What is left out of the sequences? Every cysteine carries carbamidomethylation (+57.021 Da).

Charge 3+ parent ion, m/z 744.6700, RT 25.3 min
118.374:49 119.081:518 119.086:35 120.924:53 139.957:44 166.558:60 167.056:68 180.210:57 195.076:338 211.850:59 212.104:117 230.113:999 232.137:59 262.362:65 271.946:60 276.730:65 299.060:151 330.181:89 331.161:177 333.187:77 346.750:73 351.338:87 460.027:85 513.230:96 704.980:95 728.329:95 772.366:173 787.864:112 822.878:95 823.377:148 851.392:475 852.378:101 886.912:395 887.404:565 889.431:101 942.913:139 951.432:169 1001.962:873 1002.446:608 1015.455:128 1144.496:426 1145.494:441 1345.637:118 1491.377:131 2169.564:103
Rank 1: TQTQ[+0.9840]AGATQTVEQDSSHQTGR - probable
Modified residues: deamidation on Q4 | Formula: C87H142N30O39 | Precursor error: -7.6 ppm | Share of listed intensity explained: 64% | Backbone bonds with an ion: 11 of 20 | Protein: Cornulin (CRNN, Q9UBG3) | Residues: 232-252 | Species: Homo sapiens | Neutral mass: 2230.988 Da | Residues whose order the peaks leave open: T1-Q2, A7-V11, S15-Q18, G20-R21
Annotated peaks: 230.11 -> b2 | 1001.96 -> y19 2+ | 887.40 -> y8 | 851.39 -> y16 2+ | 1145.49 -> y10 isotope | 1144.50 -> y10 | 886.91 -> y17 2+ | 331.16 -> b3 | 772.37 -> y7 | 951.43 -> y18 2+ | 823.38 -> y15 2+ isotope | 942.91 -> y18-NH3 2+ | 1015.46 -> y9 | 1345.64 -> b13 | 212.10 -> b2-H2O | 513.23 -> b5-H2O | 822.88 -> y15 2+ | 728.33 -> y13-NH3 2+ | 333.19 -> y3 | 232.14 -> y2

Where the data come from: Organism(s): Homo sapiens. The experiment used HCD for fragmentation.